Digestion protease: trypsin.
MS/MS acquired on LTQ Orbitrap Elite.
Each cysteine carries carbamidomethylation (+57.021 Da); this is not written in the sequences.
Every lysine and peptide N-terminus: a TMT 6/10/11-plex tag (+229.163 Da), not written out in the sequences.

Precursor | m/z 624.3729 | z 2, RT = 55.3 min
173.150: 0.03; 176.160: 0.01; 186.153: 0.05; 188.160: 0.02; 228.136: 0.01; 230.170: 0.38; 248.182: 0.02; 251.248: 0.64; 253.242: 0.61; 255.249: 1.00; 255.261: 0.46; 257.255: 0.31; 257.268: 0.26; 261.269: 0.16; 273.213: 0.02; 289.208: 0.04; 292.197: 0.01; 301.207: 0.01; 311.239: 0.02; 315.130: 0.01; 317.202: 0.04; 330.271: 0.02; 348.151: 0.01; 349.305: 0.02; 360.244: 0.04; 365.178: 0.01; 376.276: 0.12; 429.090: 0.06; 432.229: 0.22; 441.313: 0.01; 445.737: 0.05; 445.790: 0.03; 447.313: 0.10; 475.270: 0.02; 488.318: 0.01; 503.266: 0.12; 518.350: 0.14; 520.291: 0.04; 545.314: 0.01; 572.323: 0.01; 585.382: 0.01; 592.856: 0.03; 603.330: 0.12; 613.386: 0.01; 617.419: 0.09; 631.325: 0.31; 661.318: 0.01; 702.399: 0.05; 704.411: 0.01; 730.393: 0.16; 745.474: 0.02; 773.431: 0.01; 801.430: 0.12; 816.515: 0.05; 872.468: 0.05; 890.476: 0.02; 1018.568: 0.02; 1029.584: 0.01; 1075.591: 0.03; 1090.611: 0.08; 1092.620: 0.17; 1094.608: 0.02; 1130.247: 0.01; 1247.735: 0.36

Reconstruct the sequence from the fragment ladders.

Given a precursor m/z of 624.3729 and a charge of 2+, the neutral mass equals 1246.731 Da.

y-ion ladder, read starting at the C-terminus, from H2O plus a proton (19.018):
y1 376.276: +357.258 = K(+229.16)
y2 447.313: +71.037 = A
y3 518.350: +71.037 = A
y4 617.419: +99.069 = V
y5 745.474: +128.055 = Q
y6 816.515: +71.041 = A
Last y -> MH+ (whole peptide): 431.22 = a gap that may be A + M, or D + S, after taking off the terminal +229.16 (this step gives no order)

b series, N-terminal end first, starting from the mass of a proton (1.007):
b1 317.202: +316.195 = S with the terminal +229.16
b2 432.229: +115.027 = D
b3 503.266: +71.037 = A
b4 631.325: +128.059 = Q
b5 730.393: +99.068 = V
b6 801.430: +71.037 = A
b7 872.468: +71.038 = A
Interval from the last b ion to the full peptide (MH+ less H2O): 357.26 = K(+229.16)

Calculated mass 1246.729 Da; matched peptide SDAQVAAK.

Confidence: very high
Annotation:
376.276	y_1
447.313	y_2
518.350	y_3
617.419	y_4
745.474	y_5
816.515	y_6
317.202	b_1
432.229	b_2
503.266	b_3
631.325	b_4
730.393	b_5
801.430	b_6
872.468	b_7
289.208	a_1
475.270	a_3
603.330	a_4
702.399	a_5
773.431	a_6
1247.735	prec
315.130	int. DAQ
230.170	whole tag